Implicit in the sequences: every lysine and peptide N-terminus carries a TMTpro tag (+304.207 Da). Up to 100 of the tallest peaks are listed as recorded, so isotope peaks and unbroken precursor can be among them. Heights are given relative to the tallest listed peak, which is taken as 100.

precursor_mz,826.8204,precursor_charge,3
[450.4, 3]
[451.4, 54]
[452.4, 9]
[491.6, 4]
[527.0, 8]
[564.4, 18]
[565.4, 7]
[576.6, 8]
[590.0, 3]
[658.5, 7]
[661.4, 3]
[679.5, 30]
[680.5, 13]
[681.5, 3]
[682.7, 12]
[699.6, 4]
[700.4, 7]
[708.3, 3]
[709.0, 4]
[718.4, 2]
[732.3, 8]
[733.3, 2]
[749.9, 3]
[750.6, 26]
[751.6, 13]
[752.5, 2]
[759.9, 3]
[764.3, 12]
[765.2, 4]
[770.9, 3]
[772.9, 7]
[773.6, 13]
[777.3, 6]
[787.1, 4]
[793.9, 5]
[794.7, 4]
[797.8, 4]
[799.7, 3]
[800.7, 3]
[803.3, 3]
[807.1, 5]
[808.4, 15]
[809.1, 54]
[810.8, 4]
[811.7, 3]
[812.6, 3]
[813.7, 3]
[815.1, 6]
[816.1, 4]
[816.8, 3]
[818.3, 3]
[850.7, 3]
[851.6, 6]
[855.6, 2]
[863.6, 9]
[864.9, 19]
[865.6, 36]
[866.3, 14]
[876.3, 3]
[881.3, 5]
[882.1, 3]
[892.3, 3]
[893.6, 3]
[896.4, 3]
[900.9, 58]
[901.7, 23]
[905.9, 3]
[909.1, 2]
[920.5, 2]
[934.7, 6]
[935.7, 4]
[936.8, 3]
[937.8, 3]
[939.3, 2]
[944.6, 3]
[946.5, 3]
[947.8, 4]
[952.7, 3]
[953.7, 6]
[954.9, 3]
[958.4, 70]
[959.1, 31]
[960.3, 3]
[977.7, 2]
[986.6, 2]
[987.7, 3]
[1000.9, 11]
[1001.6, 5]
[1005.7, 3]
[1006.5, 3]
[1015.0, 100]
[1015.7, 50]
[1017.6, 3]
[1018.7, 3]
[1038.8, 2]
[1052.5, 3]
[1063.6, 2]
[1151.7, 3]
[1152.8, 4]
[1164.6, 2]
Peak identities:
ion	m/z
y1	451.4
y1 isotope	452.4
b7++	527.0
y2	564.4
y2 isotope	565.4
y3	679.5
y3 isotope	680.5
y4	750.6
y4 isotope	751.6
b12++	808.4
y5	863.6
b13++	864.9
b14++	900.9
y6	934.7
y6 isotope	935.7
b15++	958.4
b16++	1015.0
y7	1063.6
b8	1151.7
y8	1164.6
Best hit: LIHELAAVYTEAIADIK
Certainty: high, 99%
Molecular formula: C102[13C]14H190N22[15N]4O32; Precursor mass error: +0.1 ppm; Matched intensity: 48%; Backbone bonds with an ion: 10 of 16; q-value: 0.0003; Order taken from the database: L1-A7

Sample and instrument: Sample source (organism): Homo sapiens. Experimental condition: strain: HEK293T; material: cultured cells; extract: AHA-labelled newly synthesized proteins, streptavidin enrichment. Protein cleavage by trypsin. Note that the data were acquired on Orbitrap Fusion Lumos with CID fragmentation. Fragment m/z values are accurate only to about 0.5.